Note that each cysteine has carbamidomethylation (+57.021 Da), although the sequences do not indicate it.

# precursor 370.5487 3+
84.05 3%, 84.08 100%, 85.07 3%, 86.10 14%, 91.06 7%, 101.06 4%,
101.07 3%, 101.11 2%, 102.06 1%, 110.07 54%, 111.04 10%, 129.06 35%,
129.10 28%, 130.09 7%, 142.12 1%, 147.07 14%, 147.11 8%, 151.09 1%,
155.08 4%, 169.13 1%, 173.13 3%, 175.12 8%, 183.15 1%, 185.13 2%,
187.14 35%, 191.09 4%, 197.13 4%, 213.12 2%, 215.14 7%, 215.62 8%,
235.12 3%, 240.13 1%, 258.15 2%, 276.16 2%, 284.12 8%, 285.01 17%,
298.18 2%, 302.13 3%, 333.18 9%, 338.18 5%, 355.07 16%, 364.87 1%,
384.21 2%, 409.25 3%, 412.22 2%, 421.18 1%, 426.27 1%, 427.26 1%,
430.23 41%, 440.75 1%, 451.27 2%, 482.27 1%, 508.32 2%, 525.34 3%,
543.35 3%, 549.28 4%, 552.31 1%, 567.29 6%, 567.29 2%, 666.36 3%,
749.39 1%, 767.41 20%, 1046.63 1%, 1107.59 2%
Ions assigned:
  84.08 Imm-K-NH3
  110.07 Imm-H
  430.23 y(4)+
  129.10 y(1)-H2O+
  767.41 y(7)+
  86.10 Imm-L/I
  333.18 y(3)+
  215.62 y(4)++
  147.11 y(1)+
  284.12 int PGE
  130.09 y(1)-NH3+
  567.29 y(5)+
  338.18 int TVH
  549.28 y(5)-H2O+
  666.36 y(6)+
  543.35 b(5)+
  84.05 Imm-E-H2O
  525.34 b(5)-H2O+
  276.16 y(2)+
  412.22 y(4)-H2O+
  101.11 a(1)+
  258.15 y(2)-H2O+
  384.21 y(7)++
  451.27 int ITVH
  213.12 b(2)-NH3+
  440.75 y(8)++
  427.26 b(4)-NH3+
  102.06 Imm-E
  426.27 b(4)-H2O+
  749.39 y(7)-H2O+
  364.87 p-NH3+++
  421.18 int HPGE
  482.27 b(9)++
Peptide: KTITVHPGEK - 0.99
Chemical formula: C49H84N14O15
Calculated mass: 1108.6241 Da
Backbone bonds with an ion: 8 of 9
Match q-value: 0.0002
Precursor neutral mass: 1108.624 Da
Order not fixed by the main ion series: K1-T2

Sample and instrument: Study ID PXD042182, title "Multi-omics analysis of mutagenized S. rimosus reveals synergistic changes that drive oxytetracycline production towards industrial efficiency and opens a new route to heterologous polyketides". Origin (species): Streptomyces rimosus subsp. rimosus. Conditions of this sample: material: cells. Proteins were digested with trypsin. Acquired on Q Exactive HF. Processing: isotope clusters collapsed and converted to charge 1; other peaks left as measured.